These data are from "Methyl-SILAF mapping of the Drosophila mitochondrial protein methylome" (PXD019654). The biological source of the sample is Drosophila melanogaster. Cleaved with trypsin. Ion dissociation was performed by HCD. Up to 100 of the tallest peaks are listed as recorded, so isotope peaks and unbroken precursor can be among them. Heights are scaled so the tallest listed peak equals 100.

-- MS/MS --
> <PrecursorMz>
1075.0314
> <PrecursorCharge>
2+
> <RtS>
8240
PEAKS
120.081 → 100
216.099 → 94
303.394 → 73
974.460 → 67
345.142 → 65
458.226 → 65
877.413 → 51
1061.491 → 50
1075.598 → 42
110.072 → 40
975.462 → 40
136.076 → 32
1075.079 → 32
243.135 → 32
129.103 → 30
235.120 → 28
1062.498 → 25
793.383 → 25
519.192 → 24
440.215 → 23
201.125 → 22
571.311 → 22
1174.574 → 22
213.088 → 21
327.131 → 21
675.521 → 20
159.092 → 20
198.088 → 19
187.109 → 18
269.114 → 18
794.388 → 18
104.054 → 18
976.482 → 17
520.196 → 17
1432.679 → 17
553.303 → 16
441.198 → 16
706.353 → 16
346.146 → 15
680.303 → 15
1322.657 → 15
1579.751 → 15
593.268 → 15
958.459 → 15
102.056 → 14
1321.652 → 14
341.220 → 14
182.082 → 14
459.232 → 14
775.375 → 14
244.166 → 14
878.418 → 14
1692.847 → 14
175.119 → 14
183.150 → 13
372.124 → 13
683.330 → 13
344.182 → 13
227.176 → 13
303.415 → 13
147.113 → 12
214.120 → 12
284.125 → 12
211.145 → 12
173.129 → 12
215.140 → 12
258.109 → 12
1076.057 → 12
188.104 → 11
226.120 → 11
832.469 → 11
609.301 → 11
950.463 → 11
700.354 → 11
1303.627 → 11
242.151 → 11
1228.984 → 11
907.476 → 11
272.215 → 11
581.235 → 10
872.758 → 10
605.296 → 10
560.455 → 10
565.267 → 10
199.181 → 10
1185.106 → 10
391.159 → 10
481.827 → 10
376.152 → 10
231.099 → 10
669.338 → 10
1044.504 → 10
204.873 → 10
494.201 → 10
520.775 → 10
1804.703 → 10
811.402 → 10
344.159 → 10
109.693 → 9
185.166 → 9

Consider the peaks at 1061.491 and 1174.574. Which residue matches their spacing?
The step is 113.083; leucine or isoleucine (L/I) has residue mass 113.084 and matches it.

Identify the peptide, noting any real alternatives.
* NTELLEQFISPHSGDVLSY (prob. 99%)

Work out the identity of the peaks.
182.082 is y1+; 269.114 is y2+; 877.413 is y8+; 974.460 is y9+; 1061.491 is y10+; 1174.574 is y11+; 1321.652 is y12+; 216.099 is b2+; 345.142 is b3+; 458.226 is b4+; 571.311 is b5+; 700.354 is b6+; 1303.627 is y12-H2O+; 1432.679 is y13-NH3+; 198.088 is b2-H2O+; 327.131 is b3-H2O+; 440.215 is b4-H2O+; 441.198 is b4-NH3+; 553.303 is b5-H2O+; 683.330 is b6-NH3+; 958.459 is b8-NH3+; 188.104 is a2+; 173.129 is internal IS-CO; 199.181 is internal LL-CO; 201.125 is internal IS; 213.088 is internal TE-H2O; 215.140 is internal EL-CO; 227.176 is internal LL; 231.099 is internal TE; 235.120 is internal PH; 243.135 is internal EL; 258.109 is internal EQ; 344.182 is internal TEL; 494.201 is internal PHSGD; 593.268 is internal PHSGDV; 102.056 is imm E; 110.072 is imm H; 120.081 is imm F; 136.076 is imm Y; 346.146 is b3+ M+1; 459.232 is b4+ M+1; 878.418 is y8+ M+1; 975.462 is y9+ M+1; 1062.498 is y10+ M+1; 1322.657 is y12+ M+1

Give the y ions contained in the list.
y1, y2, y8, y9, y10, y11 and y12.

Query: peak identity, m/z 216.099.
Assignment for m/z 216.099: b2+, i.e. the first 2 residues (NT), charge 1+.